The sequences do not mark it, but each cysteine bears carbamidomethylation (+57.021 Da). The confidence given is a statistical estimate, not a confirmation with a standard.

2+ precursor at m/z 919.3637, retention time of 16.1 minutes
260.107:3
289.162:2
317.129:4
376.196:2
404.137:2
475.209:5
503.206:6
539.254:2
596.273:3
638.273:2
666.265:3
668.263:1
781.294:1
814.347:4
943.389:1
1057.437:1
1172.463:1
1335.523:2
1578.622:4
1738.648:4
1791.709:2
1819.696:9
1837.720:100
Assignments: 260.107: b2, 289.162: y2, 317.129: b3, 376.196: y3, 404.137: internal-CGW, 475.209: a4, 503.206: b4, 539.254: y4, 596.273: y5, 638.273: a5, 666.265: b5, 668.263: y10^2, 781.294: b6, 814.347: y6, 943.389: y7, 1057.437: y8, 1172.463: y9, 1335.523: y10, 1578.622: y12, 1738.648: y13, 1837.720: parent
Possible sequences: {"VCGWYDNEW[Dioxidation]GYSNR": "good, 90%"}
Chemical formula: C80H104N22O27S; Theoretical neutral mass: 1836.7162 Da; Bond coverage: 12 of 13; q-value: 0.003; Source protein: Glyceraldehyde-3-phosphate dehydrogenase (Amuc_1417, B2UKW7); Protein positions: 308-321; Order not shown by the fragments: N13-R14

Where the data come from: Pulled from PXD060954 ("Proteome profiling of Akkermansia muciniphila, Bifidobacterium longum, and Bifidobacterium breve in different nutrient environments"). Organism(s): Akkermansia muciniphila ATCC BAA-835. Sample details: strain: ATCC BAA-835; treatment: monoculture; medium: BHI base medium; material: cell pellet; time: 24 h. The digesting enzyme was trypsin. Run on timsTOF Pro.